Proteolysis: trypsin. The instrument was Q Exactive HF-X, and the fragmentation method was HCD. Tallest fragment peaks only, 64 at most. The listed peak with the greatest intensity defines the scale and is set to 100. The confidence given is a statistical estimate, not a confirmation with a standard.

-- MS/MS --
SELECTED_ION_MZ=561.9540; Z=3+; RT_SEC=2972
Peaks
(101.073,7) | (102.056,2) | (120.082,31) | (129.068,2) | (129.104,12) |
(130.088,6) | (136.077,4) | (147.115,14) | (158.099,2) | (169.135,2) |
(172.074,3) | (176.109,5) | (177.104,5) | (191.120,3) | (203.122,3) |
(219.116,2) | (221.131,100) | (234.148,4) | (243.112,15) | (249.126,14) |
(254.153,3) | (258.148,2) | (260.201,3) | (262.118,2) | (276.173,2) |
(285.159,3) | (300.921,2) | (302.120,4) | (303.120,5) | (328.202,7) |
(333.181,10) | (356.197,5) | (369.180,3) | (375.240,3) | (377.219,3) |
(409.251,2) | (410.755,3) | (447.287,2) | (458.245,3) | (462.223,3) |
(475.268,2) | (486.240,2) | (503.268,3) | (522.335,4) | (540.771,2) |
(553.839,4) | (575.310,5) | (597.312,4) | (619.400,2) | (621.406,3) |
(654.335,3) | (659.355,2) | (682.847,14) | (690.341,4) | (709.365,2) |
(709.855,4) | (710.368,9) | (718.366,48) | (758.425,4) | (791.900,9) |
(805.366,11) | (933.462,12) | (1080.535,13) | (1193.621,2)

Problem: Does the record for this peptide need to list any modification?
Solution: Modifications to report: none.

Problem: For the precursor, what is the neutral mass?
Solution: The m/z less the proton mass (1.00728), all multiplied by 3, is 1682.840 Da.

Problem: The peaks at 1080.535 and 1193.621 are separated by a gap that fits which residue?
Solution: For a gap of 113.086, the match is leucine or isoleucine (L/I), with residue mass 113.084.

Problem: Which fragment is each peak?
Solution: 101.073 internal-AG-CO, 102.056 Imm-E, 120.082 Imm-F, 129.068 internal-AG, 129.104 y1-H2O, 130.088 y1-NH3, 147.115 y1, 172.074 internal-GN, 191.120 internal-FA-CO, 219.116 internal-FA, 221.131 a2, 243.112 internal-AGN, 249.126 b2, 258.148 y2-H2O, 276.173 internal-FK, 285.159 internal-GNL, 333.181 y3, 356.197 internal-AGNL, 462.223 y4, 540.771 y9++, 575.310 y5, 597.312 y10++, 654.335 y11++, 682.847 y12++, 690.341 y6, 709.365 y13-H2O++, 709.855 y13-NH3++, 718.366 y13++, 791.900 y14++, 805.366 y7, 933.462 y8, 1080.535 y9, 1193.621 y10

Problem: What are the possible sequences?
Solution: TFAGNLFKDDLEGEK, 0.99

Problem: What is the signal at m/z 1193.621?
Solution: m/z 1193.621 is assigned as y10, that is, the last 10 residues (LFKDDLEGEK), charge 1+.

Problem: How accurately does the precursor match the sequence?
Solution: The error is +14.8 ppm relative to the theoretical m/z of 561.9457.

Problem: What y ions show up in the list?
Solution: y1, y3, y4, y5, y6, y7, y8, y9, y10, y11, y12, y13 and y14.

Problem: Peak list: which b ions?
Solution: b2.